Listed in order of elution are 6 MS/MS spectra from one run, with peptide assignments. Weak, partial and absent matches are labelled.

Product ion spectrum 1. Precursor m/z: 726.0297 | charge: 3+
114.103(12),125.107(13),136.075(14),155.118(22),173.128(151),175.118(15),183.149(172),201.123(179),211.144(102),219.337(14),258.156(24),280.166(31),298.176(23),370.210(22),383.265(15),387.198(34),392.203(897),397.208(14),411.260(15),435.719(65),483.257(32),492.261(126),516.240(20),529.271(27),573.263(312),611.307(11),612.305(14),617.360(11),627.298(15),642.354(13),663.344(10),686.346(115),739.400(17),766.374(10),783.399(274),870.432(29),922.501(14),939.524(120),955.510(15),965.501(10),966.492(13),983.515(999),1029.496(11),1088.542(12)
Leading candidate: none found

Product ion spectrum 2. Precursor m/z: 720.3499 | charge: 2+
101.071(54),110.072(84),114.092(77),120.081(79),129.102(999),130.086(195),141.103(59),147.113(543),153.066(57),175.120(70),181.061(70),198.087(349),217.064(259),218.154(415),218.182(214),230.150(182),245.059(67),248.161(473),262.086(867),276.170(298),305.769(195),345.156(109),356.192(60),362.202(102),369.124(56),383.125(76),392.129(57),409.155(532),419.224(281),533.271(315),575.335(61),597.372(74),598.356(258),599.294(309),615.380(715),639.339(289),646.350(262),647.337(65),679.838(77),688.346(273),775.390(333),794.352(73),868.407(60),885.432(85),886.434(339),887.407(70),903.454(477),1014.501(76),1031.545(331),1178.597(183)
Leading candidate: M[+15.9949]NFKQELNGNTK [0.99]
Interpreted peaks:
m/z 129.102: y(1)-H2O
m/z 262.086: b(2)
m/z 147.113: y(1)
m/z 409.155: b(3)
m/z 903.454: y(8)
m/z 248.161: y(2)
m/z 198.087: b(2)-CH4SO
m/z 886.434: y(8)-NH3
m/z 775.390: y(7)
m/z 1031.545: y(9)
m/z 533.271: y(5)
m/z 276.170: internal FK
m/z 419.224: y(4)
m/z 688.346: prec-CH4SO++
m/z 646.350: y(6)
m/z 130.086: y(1)-NH3
m/z 1178.597: y(10)
m/z 230.150: y(2)-H2O
m/z 345.156: b(3)-CH4SO
m/z 362.202: y(3)
m/z 885.432: y(8)-H2O
m/z 120.081: imm. F
m/z 1014.501: y(9)-NH3
m/z 794.352: b(6)
m/z 245.059: b(2)-NH3
m/z 392.129: b(3)-NH3
m/z 101.071: imm. Q

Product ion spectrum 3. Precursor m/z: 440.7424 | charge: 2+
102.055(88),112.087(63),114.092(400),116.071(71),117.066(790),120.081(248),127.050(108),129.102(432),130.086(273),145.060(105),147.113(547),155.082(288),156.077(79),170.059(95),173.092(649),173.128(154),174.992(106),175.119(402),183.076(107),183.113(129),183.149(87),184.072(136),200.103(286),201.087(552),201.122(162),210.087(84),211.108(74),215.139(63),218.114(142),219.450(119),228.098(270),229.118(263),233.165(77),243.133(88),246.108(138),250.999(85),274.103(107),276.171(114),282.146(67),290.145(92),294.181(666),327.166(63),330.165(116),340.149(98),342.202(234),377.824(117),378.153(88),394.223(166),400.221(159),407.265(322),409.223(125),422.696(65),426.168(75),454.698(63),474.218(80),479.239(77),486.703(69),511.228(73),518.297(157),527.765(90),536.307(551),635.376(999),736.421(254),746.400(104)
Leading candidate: LESGSIFK [0.50]
Interpreted peaks:
m/z 294.181: y(2)
m/z 147.113: y(1)
m/z 129.102: y(1)-H2O
m/z 407.265: y(3)
m/z 130.086: y(1)-NH3
m/z 120.081: imm. F
m/z 330.165: b(3)
m/z 276.171: y(2)-H2O
m/z 102.055: imm. E
m/z 243.133: b(2)
m/z 474.218: b(5)
m/z 215.139: a(2)

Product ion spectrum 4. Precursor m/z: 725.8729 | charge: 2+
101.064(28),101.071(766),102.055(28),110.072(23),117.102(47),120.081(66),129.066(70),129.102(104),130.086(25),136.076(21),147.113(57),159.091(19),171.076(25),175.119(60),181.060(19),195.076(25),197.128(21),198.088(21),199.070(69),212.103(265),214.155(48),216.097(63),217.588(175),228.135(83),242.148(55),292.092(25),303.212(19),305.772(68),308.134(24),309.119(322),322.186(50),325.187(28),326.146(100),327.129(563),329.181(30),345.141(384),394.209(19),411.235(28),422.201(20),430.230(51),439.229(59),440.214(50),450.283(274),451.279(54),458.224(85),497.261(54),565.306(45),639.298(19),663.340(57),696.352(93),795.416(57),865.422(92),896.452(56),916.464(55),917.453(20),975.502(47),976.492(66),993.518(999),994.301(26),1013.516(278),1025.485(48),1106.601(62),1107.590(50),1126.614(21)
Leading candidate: ESQLPTVMDFRK [0.99]
Interpreted peaks:
m/z 993.518: y(8)
m/z 101.071: imm. Q
m/z 327.129: b(3)-H2O
m/z 345.141: b(3)
m/z 450.283: y(3)
m/z 129.102: y(1)-H2O
m/z 696.352: y(5)
m/z 458.224: b(4)
m/z 199.070: b(2)-H2O
m/z 976.492: y(8)-NH3
m/z 120.081: imm. F
m/z 216.097: internal SQ
m/z 1106.601: y(9)
m/z 147.113: y(1)
m/z 795.416: y(6)
m/z 242.148: internal QL
m/z 497.261: y(8)++
m/z 430.230: a(4)
m/z 440.214: b(4)-H2O
m/z 214.155: internal QL-CO
m/z 975.502: y(8)-H2O
m/z 565.306: y(4)
m/z 329.181: internal SQL
m/z 102.055: a(1)
m/z 130.086: y(1)-NH3
m/z 198.088: internal SQ-H2O
m/z 639.298: b(6)-NH3
m/z 303.212: y(2)

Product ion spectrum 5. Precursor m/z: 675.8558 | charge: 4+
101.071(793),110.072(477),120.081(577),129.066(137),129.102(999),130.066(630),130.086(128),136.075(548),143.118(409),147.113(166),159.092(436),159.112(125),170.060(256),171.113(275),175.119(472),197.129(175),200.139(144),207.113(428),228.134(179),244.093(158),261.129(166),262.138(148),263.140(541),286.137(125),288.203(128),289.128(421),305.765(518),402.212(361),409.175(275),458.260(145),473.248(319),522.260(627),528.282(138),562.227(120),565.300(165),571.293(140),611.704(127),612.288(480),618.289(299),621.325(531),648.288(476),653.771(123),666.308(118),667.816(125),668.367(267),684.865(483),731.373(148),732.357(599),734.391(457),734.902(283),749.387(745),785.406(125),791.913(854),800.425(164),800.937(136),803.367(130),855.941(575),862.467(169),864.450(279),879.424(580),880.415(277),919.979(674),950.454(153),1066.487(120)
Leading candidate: AKVHELIERYEVDQQIQVLM[+15.9949]DK [0.99]
Interpreted peaks:
m/z 129.102: y(1)-H2O
m/z 791.913: b(13)++
m/z 101.071: imm. Q
m/z 749.387: y(6)
m/z 919.979: b(15)++
m/z 522.260: y(4)
m/z 732.357: y(6)-NH3
m/z 855.941: b(14)++
m/z 136.075: imm. Y
m/z 621.325: y(5)
m/z 684.865: b(11)++
m/z 110.072: imm. H
m/z 734.391: b(12)++
m/z 409.175: y(3)
m/z 862.467: y(7)
m/z 147.113: y(1)
m/z 565.300: b(5)
m/z 731.373: y(12)++
m/z 262.138: y(2)
m/z 458.260: y(4)-CH4SO
m/z 200.139: b(2)
m/z 528.282: b(13)+++
m/z 130.086: y(1)-NH3

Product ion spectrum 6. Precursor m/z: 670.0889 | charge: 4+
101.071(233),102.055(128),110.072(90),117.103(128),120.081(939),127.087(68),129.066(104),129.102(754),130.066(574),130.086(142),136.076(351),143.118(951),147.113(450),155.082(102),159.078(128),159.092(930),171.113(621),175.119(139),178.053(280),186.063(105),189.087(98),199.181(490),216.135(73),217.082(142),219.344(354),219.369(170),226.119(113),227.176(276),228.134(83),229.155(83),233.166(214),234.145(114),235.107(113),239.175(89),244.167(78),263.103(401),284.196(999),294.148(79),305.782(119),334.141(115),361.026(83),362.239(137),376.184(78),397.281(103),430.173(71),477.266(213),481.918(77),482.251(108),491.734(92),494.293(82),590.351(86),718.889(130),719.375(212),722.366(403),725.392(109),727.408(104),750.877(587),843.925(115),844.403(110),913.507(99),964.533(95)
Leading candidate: GLLIFDASSSWGPQM[+15.9949]SASVHLDSKK [0.99]
Interpreted peaks:
m/z 284.196: b(3)
m/z 143.118: a(2)
m/z 120.081: imm. F
m/z 159.092: imm. W
m/z 129.102: y(1)-H2O
m/z 171.113: b(2)
m/z 750.877: y(14)++
m/z 199.181: internal LL-CO
m/z 147.113: y(1)
m/z 722.366: y(13)++
m/z 263.103: internal FD
m/z 227.176: internal LL
m/z 101.071: imm. Q
m/z 477.266: y(4)
m/z 130.086: y(1)-NH3
m/z 362.239: y(3)
m/z 159.078: internal AS
m/z 334.141: internal FDA
m/z 843.925: y(15)++
m/z 235.107: internal FD-CO
m/z 226.119: internal PQ
m/z 844.403: b(24)+++
m/z 482.251: y(13)+++ isotope
m/z 727.408: y(6)
m/z 397.281: b(4)
m/z 155.082: internal GP
m/z 913.507: y(8)
m/z 110.072: imm. H
m/z 590.351: y(5)
m/z 376.184: internal IFD
m/z 481.918: y(13)+++
m/z 216.135: internal SK
m/z 430.173: internal GPQM[+15.9949]
m/z 127.087: internal GP-CO

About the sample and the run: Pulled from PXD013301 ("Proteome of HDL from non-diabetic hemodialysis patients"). The sample was sourced from Homo sapiens. The study characterises the protein composition of HDL particles isolated from plasma of non-diabetic hemodialysis patients and compares it with HDL from healthy potential kidney donors. Label-free quantification identifies HDL proteins that are more or less abundant in hemodialysis patients. Sample details: material: HDL from plasma; clinical group: healthy control (potential kidney donor). Proteins were cut into peptides with trypsin. These spectra were measured on Q Exactive.